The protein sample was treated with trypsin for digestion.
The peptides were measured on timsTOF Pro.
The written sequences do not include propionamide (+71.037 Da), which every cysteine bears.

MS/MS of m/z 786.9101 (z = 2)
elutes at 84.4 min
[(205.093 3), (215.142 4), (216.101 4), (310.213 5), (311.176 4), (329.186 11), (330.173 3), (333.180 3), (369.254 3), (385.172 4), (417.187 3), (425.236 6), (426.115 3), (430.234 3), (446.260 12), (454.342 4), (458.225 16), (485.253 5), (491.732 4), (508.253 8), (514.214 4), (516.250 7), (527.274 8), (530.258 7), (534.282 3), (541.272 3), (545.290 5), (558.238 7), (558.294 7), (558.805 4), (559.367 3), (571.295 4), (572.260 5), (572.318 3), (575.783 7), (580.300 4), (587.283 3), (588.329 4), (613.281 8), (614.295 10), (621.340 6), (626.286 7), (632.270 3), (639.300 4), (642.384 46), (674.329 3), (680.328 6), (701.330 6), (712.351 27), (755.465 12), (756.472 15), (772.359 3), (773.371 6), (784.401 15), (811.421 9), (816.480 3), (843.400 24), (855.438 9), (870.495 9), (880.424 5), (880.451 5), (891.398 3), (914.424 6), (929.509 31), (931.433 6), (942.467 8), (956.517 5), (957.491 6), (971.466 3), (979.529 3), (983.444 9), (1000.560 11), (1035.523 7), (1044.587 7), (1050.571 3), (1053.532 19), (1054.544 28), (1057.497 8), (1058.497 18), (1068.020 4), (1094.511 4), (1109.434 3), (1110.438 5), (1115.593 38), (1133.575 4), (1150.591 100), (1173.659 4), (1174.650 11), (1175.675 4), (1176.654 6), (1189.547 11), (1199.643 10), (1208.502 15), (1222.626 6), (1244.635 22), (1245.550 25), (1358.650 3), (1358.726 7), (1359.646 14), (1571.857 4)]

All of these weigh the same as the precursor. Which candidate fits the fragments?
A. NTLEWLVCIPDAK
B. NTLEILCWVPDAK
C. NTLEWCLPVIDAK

Final answer: C, NTLEWCLPVIDAK. The b and y ions that match come to 9 for A, 8 for B and 12 for C.

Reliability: secure, 99%
Interpreted peaks: {"b2+": 216.101, "internal LPV": 310.213, "b3-H2O+": 311.176, "b3+": 329.186, "y3+": 333.180, "y4+": 446.260, "b4+": 458.225, "internal TLEW": 530.258, "y9++": 558.294, "b5-H2O+": 626.286, "y6+": 642.384, "y7+": 755.465, "y8+": 929.509, "b7+": 931.433, "y9+": 1115.593, "b10-H2O+": 1222.626, "y10+": 1244.635}